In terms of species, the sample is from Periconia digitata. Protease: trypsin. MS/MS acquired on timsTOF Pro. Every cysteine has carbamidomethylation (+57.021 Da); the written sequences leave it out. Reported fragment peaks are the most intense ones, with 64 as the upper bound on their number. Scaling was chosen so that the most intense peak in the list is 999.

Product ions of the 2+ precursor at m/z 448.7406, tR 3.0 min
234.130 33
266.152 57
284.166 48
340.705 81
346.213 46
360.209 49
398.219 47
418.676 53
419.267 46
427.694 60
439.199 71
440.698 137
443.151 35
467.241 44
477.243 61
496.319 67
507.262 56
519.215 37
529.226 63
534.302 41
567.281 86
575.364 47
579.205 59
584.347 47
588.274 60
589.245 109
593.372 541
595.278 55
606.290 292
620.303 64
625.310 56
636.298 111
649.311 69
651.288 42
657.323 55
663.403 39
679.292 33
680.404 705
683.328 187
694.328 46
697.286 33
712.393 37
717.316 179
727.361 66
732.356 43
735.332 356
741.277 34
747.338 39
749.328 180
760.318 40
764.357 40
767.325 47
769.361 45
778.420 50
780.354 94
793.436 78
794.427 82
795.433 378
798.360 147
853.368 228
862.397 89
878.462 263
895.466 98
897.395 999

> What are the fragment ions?
284.166: y2 +HK, 496.319: y4 +LV, 593.372: y5 +P, 680.404: y6 +S, 340.705: y6^2+, 795.433: y7 +D, 398.219: y7^2+, 732.356: b7-H2O

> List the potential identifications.
1) TDSPLVHK	95%

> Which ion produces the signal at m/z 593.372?
The ion y5 gives the peak at m/z 593.372; it corresponds to the last 5 residues (PLVHK), charge 1+.

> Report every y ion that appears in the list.
y2, y4, y5, y6 and y7.